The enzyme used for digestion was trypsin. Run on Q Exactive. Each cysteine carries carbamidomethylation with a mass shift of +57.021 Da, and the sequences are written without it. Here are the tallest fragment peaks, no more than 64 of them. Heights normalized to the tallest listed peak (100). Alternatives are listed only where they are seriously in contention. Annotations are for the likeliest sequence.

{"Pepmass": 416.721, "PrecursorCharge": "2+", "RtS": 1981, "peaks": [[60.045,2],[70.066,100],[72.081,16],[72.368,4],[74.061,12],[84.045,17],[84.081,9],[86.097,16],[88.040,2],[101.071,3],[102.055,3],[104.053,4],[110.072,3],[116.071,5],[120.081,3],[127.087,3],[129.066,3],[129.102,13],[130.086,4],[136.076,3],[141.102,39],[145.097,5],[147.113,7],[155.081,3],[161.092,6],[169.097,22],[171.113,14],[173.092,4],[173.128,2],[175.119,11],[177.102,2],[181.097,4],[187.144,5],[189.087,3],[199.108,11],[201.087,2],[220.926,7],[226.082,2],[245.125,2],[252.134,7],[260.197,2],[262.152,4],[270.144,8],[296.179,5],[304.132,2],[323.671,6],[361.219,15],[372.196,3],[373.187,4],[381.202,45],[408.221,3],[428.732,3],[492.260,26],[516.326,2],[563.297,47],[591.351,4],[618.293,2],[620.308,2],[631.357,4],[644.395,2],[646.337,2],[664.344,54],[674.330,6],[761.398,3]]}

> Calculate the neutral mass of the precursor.
The neutral mass is 831.427 Da, from (m/z − 1.00728) × 2.

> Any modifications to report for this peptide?
Negative.

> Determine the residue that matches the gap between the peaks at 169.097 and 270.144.
Measured gap 101.047 versus residue mass 101.048: a match to threonine (T).

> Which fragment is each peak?
ion	m/z
y1 +R	175.119
y2 +S	262.152
y3 +V	361.219
y4 +M	492.260
y5 +A	563.297
y6 +T	664.344
y7 +P	761.398
y7(2+)	381.202
b2 +AP	169.097
b3 +T	270.144
y2-NH3	245.125
y6-H2O	646.337
y6-H2O(2+)	323.671
y7-H2O(2+)	372.196
b3-H2O	252.134
a2	141.102
internal-TA-CO	145.097
internal-TA-H2O	155.081
internal-PT-CO	171.113
internal-TA	173.092
internal-PT-H2O	181.097
internal-PT	199.108
internal-TAM	304.132
imm S	60.045
imm P	70.066
imm V	72.081
imm T	74.061
imm M	104.053

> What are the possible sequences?
APTAMVSR
Reliability: very high, 99%

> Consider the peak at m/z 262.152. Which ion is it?
The signal at m/z 262.152 corresponds to y2, namely the last 2 residues (SR), charge 1+.

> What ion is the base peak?
That peak, m/z 70.066, is imm P: the immonium ion of proline.